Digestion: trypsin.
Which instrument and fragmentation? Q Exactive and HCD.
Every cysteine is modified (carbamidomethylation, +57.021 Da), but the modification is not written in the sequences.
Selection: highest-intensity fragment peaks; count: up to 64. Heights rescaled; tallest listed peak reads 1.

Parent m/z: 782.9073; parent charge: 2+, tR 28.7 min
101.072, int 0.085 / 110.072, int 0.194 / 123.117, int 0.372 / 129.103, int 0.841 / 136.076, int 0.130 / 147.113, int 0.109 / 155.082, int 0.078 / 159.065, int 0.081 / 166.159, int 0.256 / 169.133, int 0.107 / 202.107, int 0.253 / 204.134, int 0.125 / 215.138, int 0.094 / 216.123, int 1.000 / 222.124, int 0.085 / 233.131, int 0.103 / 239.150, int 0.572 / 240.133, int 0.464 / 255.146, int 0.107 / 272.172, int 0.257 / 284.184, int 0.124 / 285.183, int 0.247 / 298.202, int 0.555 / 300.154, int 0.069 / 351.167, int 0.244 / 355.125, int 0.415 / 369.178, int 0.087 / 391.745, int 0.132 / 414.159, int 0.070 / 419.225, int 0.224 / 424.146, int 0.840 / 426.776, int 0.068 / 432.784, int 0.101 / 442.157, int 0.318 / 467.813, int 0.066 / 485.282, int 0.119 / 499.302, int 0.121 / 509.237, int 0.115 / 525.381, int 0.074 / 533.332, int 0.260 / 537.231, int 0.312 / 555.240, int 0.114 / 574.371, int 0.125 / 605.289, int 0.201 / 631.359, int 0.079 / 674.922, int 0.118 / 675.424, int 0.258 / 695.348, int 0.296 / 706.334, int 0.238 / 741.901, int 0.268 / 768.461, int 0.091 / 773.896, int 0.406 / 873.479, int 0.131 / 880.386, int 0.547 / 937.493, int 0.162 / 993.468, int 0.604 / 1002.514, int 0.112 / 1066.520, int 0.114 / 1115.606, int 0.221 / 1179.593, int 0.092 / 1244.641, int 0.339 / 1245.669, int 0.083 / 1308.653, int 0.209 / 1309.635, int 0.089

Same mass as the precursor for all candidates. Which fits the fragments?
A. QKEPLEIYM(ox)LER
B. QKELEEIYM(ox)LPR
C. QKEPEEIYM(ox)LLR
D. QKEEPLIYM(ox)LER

Choose B, QKELEEIYM(ox)LPR. Matched b and y ions per candidate: 2 for A, 6 for B, 2 for C and 2 for D.

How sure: 99%
Peak labels: 272.172 = y2; 695.348 = y5; 937.493 = y7; 1066.520 = y8; 1179.593 = y9; 1308.653 = y10; 255.146 = y2-NH3; 631.359 = y5-CH4SO; 873.479 = y7-CH4SO; 1115.606 = y9-CH4SO; 239.150 = b2-H2O; 240.133 = b2-NH3; 369.178 = b3-NH3; 101.072 = a1; 773.896 = precursor-H2O^2; 136.076 = Imm-Y